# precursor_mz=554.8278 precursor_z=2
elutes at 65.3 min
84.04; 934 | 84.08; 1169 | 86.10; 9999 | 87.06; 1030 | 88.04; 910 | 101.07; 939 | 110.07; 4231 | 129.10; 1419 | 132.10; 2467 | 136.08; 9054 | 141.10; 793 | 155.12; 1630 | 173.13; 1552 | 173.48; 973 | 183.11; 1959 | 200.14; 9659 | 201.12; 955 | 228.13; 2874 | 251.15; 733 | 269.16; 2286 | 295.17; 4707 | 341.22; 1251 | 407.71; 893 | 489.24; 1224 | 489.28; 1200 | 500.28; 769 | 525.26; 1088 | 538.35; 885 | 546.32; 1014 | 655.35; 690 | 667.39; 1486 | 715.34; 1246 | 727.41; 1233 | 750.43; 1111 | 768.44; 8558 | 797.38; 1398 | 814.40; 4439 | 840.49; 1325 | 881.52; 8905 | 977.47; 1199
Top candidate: NLLTERIHL
ID confidence: 0.98
Not ruled out: none
Calculated mass: 1107.6400 Da; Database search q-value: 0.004; From protein: Gamma-glutamylcyclotransferase (GGCT, O75223); Residues: 25-33
Peak identities: 132.10 -> y1+ +L | 269.16 -> y2+ +H | 538.35 -> y4+ +RI | 667.39 -> y5+ +E | 768.44 -> y6+ +T | 881.52 -> y7+ +L | 228.13 -> b2+ +NL | 341.22 -> b3+ +L | 727.41 -> b6+ +TER | 840.49 -> b7+ +I | 489.28 -> b8++ +H | 251.15 -> y2-H2O+ | 750.43 -> y6-H2O+ | 87.06 -> a1+ | 200.14 -> a2+ | 546.32 -> p-NH3++ | 500.28 -> int. LTER | 84.04 -> E-H2O immonium | 86.10 -> L/I immonium | 110.07 -> H immonium

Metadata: Species of origin: Homo sapiens. Sample conditions: run type: fraction series; strain: SK-N-MC expressing HLA-A*02:01; material: cells; health: Ewing sarcoma; treatment: interferon gamma; dose: 100 IU/mL; time: 24 h; extract: HLA class I peptides (bb7.2 immunoprecipitation); fraction: 8. No protease step here; the peptides were measured undigested. MS/MS on Orbitrap Fusion, fragmentation by HCD.